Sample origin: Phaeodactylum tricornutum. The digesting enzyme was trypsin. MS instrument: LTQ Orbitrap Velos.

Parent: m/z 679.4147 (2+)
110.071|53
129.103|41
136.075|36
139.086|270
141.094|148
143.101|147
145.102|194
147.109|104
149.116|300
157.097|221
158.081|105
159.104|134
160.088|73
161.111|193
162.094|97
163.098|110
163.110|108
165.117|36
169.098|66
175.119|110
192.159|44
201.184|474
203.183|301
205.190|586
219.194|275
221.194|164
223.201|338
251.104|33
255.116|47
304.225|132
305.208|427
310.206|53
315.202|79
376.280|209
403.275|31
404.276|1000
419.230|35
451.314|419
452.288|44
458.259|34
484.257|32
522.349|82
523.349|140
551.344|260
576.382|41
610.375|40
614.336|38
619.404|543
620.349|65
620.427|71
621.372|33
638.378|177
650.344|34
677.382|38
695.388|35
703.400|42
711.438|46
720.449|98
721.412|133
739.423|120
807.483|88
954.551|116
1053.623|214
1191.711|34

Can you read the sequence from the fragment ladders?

For precursor m/z 679.4147 and charge 2+: neutral mass 1356.815 Da.

The y ions, taken from the C-terminus, build up from water plus a proton (19.018):
y1 451.314: +432.296 = K(+304.21)
y2 522.349: +71.035 = A
y3 619.404: +97.055 = P
y4 720.449: +101.045 = T
y5 807.483: +87.034 = S
y6 954.551: +147.068 = F
Delta mass, final y ion to intact peptide (MH+): 403.27 = V with the terminal +304.21

b ions in order from the N-terminus, measured from a proton (1.007):
b1 404.276: +403.269 = V with the terminal +304.21
b2 551.344: +147.068 = F
b3 638.378: +87.034 = S
b4 739.423: +101.045 = T
MH+ minus water minus the last b ion: 600.39 = a stretch of undetermined residues

Match = [iTRAQ8plex]-VFSTPAK[iTRAQ8plex], mass (calc.) = 1356.823 Da.

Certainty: confident, 99%
Fragment ions:
ion	m/z
y1	451.314
y2	522.349
y3	619.404
y4	720.449
y5	807.483
y6	954.551
b1	404.276
b2	551.344
b3	638.378
b4	739.423
b4-H2O	721.412
a1	376.280
a2	523.349
a3	610.375
intact tag	305.208